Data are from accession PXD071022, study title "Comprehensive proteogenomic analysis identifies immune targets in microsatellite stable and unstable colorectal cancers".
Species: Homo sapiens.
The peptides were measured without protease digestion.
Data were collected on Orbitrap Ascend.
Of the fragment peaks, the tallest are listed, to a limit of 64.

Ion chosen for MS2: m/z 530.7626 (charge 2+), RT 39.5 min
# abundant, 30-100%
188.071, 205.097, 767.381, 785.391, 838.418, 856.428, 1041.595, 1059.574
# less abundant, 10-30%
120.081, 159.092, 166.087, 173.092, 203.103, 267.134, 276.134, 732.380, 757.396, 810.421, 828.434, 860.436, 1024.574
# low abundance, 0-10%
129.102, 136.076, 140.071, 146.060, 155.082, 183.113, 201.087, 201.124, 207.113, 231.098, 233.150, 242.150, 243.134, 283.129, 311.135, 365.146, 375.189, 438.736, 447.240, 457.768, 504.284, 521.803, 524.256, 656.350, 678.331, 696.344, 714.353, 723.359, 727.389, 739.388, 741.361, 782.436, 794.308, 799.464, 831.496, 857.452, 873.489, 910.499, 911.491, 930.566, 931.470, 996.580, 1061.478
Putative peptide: EAQGRATAAW
Estimated confidence: 99%
Modified residues: none; Calculated mass: 1059.5098 Da; Bonds covered: 6 of 9; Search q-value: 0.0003; From protein: Arrestin domain-containing protein 4 (ARRDC4, Q8NCT1); Protein positions: 58-67; Organism: Homo sapiens; Neutral mass: 1059.511 Da; Order taken from the database: G4-T7
Annotated peaks:
  205.097 y1
  276.134 y2
  732.380 y7
  860.436 y8
  931.470 y9
  201.087 b2
  714.353 b7
  785.391 b8
  856.428 b9
  311.135 b3-H2O
  524.256 b5-H2O
  696.344 b7-H2O
  767.381 b8-H2O
  838.418 b9-H2O
  173.092 a2
  757.396 a8
  828.434 a9
  159.092 imm W